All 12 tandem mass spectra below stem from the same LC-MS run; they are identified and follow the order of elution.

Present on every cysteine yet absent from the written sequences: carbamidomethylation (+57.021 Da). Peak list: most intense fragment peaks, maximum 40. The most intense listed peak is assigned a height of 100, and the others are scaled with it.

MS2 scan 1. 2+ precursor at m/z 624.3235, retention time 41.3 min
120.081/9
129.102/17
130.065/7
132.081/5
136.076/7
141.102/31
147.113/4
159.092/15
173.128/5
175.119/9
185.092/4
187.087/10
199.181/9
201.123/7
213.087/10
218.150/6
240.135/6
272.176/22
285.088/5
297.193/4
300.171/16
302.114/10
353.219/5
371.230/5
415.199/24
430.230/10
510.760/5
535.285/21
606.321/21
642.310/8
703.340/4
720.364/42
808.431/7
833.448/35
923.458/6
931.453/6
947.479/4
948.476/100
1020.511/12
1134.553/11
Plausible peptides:
  LWDLNAGTTTR - almost certain
Intensity explained: 62%; Bond coverage: 7 of 10
Assignments: W immonium = 159.092, y1 = 175.119, a2 = 272.176, b2 = 300.171, WD internal = 302.114, b3 = 415.199, y5 = 535.285, y6 = 606.321, y7-NH3 = 703.340, y7 = 720.364, y8 = 833.448, y9-NH3 = 931.453, y9 = 948.476, y10 = 1134.553

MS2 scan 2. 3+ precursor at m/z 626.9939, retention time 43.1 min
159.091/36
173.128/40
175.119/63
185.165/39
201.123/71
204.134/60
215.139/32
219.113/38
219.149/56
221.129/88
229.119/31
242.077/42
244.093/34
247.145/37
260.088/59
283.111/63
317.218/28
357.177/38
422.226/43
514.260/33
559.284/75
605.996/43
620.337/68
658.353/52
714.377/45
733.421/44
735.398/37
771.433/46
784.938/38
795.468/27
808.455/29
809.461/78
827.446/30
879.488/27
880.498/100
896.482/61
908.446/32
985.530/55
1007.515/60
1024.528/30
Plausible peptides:
  M(ox)YVDQLKDVLVHSTSK - highly likely
Intensity explained: 25%; Bond coverage: 7 of 15
Assignments: y3-H2O^2 = 159.091, a2 = 283.111, DQL internal = 357.177, y4 = 422.226, y5 = 559.284, y6 = 658.353, y13^2 = 735.398, y7 = 771.433, y14^2 = 784.938, y9 = 985.530

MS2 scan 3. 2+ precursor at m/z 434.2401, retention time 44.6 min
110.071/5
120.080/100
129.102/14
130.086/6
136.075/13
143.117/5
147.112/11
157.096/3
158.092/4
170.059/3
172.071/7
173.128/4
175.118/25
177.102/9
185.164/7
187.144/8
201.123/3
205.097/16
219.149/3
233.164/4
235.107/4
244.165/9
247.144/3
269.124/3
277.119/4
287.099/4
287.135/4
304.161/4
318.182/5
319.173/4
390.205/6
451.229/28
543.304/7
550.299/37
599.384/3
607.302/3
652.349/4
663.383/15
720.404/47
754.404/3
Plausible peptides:
  FGLVFER - almost certain
Intensity explained: 68%; Bond coverage: 6 of 6
Assignments: F immonium = 120.080, y1-NH3 = 158.092, y1 = 175.118, a2 = 177.102, b2 = 205.097, VF-CO internal = 219.149, VF internal = 247.144, FE internal = 277.119, y2-NH3 = 287.135, y2 = 304.161, b3 = 318.182, y3 = 451.229, y4 = 550.299, y5 = 663.383, y6 = 720.404

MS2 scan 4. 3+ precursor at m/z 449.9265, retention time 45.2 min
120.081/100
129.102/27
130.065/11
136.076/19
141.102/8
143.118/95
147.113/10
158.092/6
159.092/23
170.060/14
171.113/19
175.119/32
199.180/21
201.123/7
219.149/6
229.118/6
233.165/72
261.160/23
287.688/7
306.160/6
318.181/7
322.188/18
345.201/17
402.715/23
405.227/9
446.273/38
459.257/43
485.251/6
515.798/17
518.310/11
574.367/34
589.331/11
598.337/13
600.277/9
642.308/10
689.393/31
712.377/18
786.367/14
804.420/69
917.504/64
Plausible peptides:
  GLFIIDDKGTLR - almost certain
Intensity explained: 74%; Bond coverage: 8 of 11
Assignments: F immonium = 120.081, a2 = 143.118, y1-NH3 = 158.092, b2 = 171.113, y1 = 175.119, ID-CO internal = 201.123, ID internal = 229.118, LF-CO internal = 233.165, LF internal = 261.160, y5^2 = 287.688, b3 = 318.181, y6^2 = 345.201, y7^2 = 402.715, y4 = 446.273, y8^2 = 459.257, y9^2 = 515.798, y5 = 574.367, y10^2 = 589.331, y6 = 689.393, y7 = 804.420, y8 = 917.504

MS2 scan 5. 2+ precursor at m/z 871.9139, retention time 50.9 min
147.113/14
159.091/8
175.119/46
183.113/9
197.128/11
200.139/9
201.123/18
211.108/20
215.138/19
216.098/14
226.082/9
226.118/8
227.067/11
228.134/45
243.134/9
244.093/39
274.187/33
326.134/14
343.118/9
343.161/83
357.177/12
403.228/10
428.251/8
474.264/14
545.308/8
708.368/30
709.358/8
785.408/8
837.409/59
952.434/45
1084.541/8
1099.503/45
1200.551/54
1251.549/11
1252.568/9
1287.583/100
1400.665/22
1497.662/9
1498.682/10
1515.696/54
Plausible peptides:
  VQDLSTFDEYAAEVR - almost certain
Intensity explained: 83%; Bond coverage: 13 of 14
Assignments: y1 = 175.119, LS-H2O internal = 183.113, a2 = 200.139, LS internal = 201.123, b2-NH3 = 211.108, QD-CO internal = 216.098, b2 = 228.134, QD internal = 244.093, y2 = 274.187, b3-NH3 = 326.134, b3 = 343.161, QDL internal = 357.177, y3 = 403.228, y4 = 474.264, y5 = 545.308, y6 = 708.368, y7 = 837.409, y8 = 952.434, y9 = 1099.503, y10 = 1200.551, b11-H2O = 1251.549, y11 = 1287.583, y12 = 1400.665, y13 = 1515.696

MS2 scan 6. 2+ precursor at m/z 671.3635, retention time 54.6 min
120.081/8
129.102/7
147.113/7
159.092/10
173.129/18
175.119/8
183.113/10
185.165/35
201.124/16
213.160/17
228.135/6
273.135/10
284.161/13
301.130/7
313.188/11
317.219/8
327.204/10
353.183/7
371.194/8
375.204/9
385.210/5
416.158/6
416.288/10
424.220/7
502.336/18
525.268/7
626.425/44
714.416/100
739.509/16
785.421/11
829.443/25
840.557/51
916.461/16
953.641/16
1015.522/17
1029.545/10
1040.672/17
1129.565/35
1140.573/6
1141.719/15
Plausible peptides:
  LAQLMLFTYGGK - highly likely
Intensity explained: 14%; Bond coverage: 6 of 11
Assignments: F immonium = 120.081, y1-H2O = 129.102, y1 = 147.113, b3 = 313.188, y4 = 424.220, y5 = 525.268, y7 = 785.421, y8 = 916.461, y9 = 1029.545, y10-NH3 = 1140.573

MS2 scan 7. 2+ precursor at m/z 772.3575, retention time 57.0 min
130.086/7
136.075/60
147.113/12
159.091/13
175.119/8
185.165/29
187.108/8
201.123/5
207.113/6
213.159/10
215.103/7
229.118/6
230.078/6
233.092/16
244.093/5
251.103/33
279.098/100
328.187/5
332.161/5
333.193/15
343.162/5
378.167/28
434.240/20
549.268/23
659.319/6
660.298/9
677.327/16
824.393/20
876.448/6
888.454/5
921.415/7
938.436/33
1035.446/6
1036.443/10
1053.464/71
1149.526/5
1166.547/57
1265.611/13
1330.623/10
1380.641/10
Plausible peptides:
  YDVLDNFQDTWK - almost certain
Intensity explained: 92%; Bond coverage: 11 of 11
Assignments: y1-NH3 = 130.086, Y immonium = 136.075, y1 = 147.113, W immonium = 159.091, VL-CO internal = 185.165, DV-CO internal = 187.108, LD-CO internal = 201.123, VL internal = 213.159, DV internal = 215.103, LD internal = 229.118, DN internal = 230.078, QD internal = 244.093, a2 = 251.103, b2 = 279.098, DVL internal = 328.187, y2 = 333.193, LDN internal = 343.162, b3 = 378.167, y3 = 434.240, y4 = 549.268, y5-H2O = 659.319, y5-NH3 = 660.298, y5 = 677.327, y6 = 824.393, y7-NH3 = 921.415, y7 = 938.436, y8-H2O = 1035.446, y8-NH3 = 1036.443, y8 = 1053.464, y9-NH3 = 1149.526, y9 = 1166.547, y10 = 1265.611, y11 = 1380.641

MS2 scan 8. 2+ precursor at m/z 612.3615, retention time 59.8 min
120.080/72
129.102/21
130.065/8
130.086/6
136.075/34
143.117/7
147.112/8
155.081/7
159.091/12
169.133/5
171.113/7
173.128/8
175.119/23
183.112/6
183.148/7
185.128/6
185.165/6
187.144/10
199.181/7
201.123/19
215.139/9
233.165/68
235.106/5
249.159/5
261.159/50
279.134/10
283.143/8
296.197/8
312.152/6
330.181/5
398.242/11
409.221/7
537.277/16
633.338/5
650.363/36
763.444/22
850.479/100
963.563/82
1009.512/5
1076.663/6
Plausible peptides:
  FLISLLQAYR - almost certain
Intensity explained: 74%; Bond coverage: 7 of 9
Assignments: F immonium = 120.080, Y immonium = 136.075, IS-CO internal = 173.128, y1 = 175.119, IS-H2O internal = 183.112, IS internal = 201.123, a2 = 233.165, AY internal = 235.106, b2 = 261.159, y3 = 409.221, y4 = 537.277, y5-NH3 = 633.338, y5 = 650.363, y6 = 763.444, y7 = 850.479, y8 = 963.563

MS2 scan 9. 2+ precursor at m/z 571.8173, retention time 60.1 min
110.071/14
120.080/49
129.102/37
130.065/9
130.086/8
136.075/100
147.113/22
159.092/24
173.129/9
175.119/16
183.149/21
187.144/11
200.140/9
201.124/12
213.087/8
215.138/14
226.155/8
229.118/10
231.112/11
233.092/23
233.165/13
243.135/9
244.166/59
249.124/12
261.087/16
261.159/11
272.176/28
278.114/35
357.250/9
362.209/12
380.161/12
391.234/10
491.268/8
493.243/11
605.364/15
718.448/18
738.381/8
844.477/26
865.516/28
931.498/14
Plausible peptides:
  YNFLTFLPK - almost certain
Intensity explained: 64%; Bond coverage: 6 of 8
Assignments: F immonium = 120.080, y1-H2O = 129.102, y1-NH3 = 130.086, Y immonium = 136.075, y1 = 147.113, LT-CO internal = 187.144, LT internal = 215.138, y2-H2O = 226.155, TF-H2O internal = 231.112, FL-CO internal = 233.165, y2 = 244.166, TF internal = 249.124, b2-NH3 = 261.087, FL internal = 261.159, b2 = 278.114, y3 = 357.250, FLT internal = 362.209, y5 = 605.364, y6 = 718.448, y7 = 865.516

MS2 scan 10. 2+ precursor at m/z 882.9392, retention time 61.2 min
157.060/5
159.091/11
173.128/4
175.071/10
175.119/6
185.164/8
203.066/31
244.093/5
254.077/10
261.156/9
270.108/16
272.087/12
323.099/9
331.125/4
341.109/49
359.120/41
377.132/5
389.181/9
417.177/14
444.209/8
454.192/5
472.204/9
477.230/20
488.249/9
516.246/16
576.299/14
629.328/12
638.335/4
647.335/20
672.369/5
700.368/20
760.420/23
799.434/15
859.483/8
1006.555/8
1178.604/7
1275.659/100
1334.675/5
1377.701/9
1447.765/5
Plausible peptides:
  DSSSIPGDFVLAVSEGGK - almost certain
Intensity explained: 67%; Bond coverage: 11 of 17
Assignments: a2 = 175.071, b2 = 203.066, EGG internal = 244.093, y3 = 261.156, PGD internal = 270.108, b3-H2O = 272.087, SEGG internal = 331.125, b4-H2O = 359.120, b4 = 377.132, PGDF internal = 417.177, b5-H2O = 472.204, y5 = 477.230, PGDFV internal = 516.246, y6 = 576.299, y7-H2O = 629.328, y13^2 = 638.335, y7 = 647.335, y8 = 760.420, y9 = 859.483, y10 = 1006.555, y12 = 1178.604, y13 = 1275.659

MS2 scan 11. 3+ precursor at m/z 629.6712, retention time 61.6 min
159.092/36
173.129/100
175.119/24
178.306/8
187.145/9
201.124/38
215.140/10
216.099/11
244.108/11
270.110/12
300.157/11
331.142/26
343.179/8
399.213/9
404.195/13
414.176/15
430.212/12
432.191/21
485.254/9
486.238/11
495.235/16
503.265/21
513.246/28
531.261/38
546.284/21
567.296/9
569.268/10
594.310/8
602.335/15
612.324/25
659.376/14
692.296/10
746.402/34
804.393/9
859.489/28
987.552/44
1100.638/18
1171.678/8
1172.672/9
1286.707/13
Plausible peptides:
  SIGTELDAIQLSIFSHR - almost certain
Intensity explained: 49%; Bond coverage: 11 of 16
Assignments: a2 = 173.129, y1 = 175.119, b2 = 201.124, LDA internal = 300.157, y3 = 399.213, IFSH internal = 485.254, y4 = 546.284, y5 = 659.376, y6 = 746.402, y7 = 859.489, y8 = 987.552, y9 = 1100.638, y10 = 1171.678, y10 isotope = 1172.672, y11 = 1286.707

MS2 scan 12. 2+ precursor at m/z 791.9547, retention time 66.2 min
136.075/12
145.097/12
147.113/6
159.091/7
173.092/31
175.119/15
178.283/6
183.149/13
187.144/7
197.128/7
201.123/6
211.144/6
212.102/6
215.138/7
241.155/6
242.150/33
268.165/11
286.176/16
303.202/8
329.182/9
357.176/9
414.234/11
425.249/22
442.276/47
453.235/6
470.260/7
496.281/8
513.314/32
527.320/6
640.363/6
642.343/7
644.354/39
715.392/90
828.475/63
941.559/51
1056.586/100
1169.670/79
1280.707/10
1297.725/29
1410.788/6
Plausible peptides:
  TALQLDLLAMAPGLR - almost certain
Intensity explained: 85%; Bond coverage: 11 of 14
Assignments: a2 = 145.097, b2 = 173.092, y1 = 175.119, LQ internal = 242.150, b3-H2O = 268.165, b3 = 286.176, QLD internal = 357.176, b4 = 414.234, y4-NH3 = 425.249, y4 = 442.276, LQLD internal = 470.260, y5 = 513.314, b5 = 527.320, y12-H2O^2 = 640.363, b6 = 642.343, y6 = 644.354, y7 = 715.392, y8 = 828.475, y9 = 941.559, y10 = 1056.586, y11 = 1169.670, y12-NH3 = 1280.707, y12 = 1297.725

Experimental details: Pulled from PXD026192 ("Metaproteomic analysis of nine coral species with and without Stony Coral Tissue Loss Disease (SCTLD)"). Sample details: organism: Meandrina meandrites; material: coral nubbin (tissue with skeleton). Enzyme: trypsin. Analysis was carried out on Orbitrap Fusion Lumos.